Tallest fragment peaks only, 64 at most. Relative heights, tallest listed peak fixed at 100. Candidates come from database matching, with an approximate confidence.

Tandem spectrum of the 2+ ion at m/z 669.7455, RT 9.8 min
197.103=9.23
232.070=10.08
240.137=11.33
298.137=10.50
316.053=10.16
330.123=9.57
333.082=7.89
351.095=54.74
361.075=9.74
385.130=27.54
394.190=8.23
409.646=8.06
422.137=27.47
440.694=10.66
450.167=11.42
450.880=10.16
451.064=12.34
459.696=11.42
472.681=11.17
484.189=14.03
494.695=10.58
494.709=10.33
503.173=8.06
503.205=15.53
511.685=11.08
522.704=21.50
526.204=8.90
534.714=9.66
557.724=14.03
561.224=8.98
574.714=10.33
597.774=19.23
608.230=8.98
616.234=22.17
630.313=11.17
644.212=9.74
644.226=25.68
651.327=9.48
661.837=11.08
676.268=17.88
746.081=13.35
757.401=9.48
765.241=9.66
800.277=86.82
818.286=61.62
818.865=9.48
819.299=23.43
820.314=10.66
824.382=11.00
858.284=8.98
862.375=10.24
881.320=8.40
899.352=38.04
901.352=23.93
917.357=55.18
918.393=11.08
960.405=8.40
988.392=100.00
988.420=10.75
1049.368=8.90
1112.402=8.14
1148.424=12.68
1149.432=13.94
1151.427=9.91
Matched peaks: 351.095 -> y3 | 422.137 -> y4 | 608.230 -> y6 | 385.130 -> b3 | 484.189 -> b4 | 644.226 -> b5 | 818.286 -> b7 | 409.646 -> b7^2+ | 917.357 -> b8 | 988.392 -> b9 | 494.709 -> b9^2+ | 1148.424 -> b10 | 574.714 -> b10^2+ | 333.082 -> y3-H2O | 800.277 -> b7-H2O | 899.352 -> b8-H2O | 197.103 -> a2 | 1149.432 -> b10 isotope
Peptide candidates:
- SHC[+57.0215]VC[+57.0215]SSVAC[+57.0215]GD 99%
Precursor mass error: -2.5 ppm
Matched intensity: 51%
Bonds covered: 8 of 11
Protein: Mucin-6 (MUC6, Q6W4X9)
Residues: 2428-2439
Organism: Homo sapiens
Measured neutral mass: 1337.476 Da
Termini: one end was not made by the enzyme
Order not shown by the fragments: S1-C3, G11-D12

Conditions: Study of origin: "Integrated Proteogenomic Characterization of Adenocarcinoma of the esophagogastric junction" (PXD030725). The specimen is from Homo sapiens. Recorded for this sample: material: esophagogastric junction tissue. Peptides were produced with trypsin as the protease. What were the spectra measured on? autoflex.